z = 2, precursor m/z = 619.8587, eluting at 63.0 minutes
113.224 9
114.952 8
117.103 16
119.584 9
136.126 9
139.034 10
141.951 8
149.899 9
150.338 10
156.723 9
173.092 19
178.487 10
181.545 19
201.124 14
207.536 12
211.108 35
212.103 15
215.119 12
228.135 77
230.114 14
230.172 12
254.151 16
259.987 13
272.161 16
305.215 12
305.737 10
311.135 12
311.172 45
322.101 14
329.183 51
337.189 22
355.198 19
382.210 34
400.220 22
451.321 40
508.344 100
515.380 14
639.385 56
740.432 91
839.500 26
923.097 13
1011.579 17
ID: VQTAVTMGK[TMTpro] (99%)
Mods: a TMTpro tag on K9 | Molecular formula: C47[13C]7H96N12[15N]2O16S | Share of listed intensity explained: 72% | Bonds covered: 7 of 8 | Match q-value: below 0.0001 | Neutral mass: 1237.703 Da | Order not shown by the fragments: V1-Q2
Peak labels: 451.321 [y1+], 508.344 [y2+], 639.385 [y3+], 740.432 [y4+], 839.500 [y5+], 1011.579 [y7+], 228.135 [b2+], 329.183 [b3+], 400.220 [b4+], 211.108 [b2-NH3+], 311.172 [b3-H2O+], 382.210 [b4-H2O+], 173.092 [int(TA)], 201.124 [int(VT)], 212.103 [int(QT-H2O)], 230.114 [int(QT)], 254.151 [int(TAV-H2O)], 272.161 [int(TAV)], 305.215 [cleaved tag]

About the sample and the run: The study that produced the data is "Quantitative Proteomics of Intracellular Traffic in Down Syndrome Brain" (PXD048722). Source species: Mus musculus. Cortex synaptic (Triton-insoluble) fraction; urea/thiourea extraction, barocycler trypsin digestion, TMTpro 16plex labelling, high-pH reversed-phase fractionation with concatenation; nanoLC C18 on Orbitrap Eclipse with FAIMS (CV -45/-60/-75), HCD MS2. Sample conditions: strain: Ts65Dn x B6C3F1 offspring; material: cerebral cortex synaptic fraction; extract: Triton-insoluble synaptic fraction. Proteins were cut into peptides with trypsin.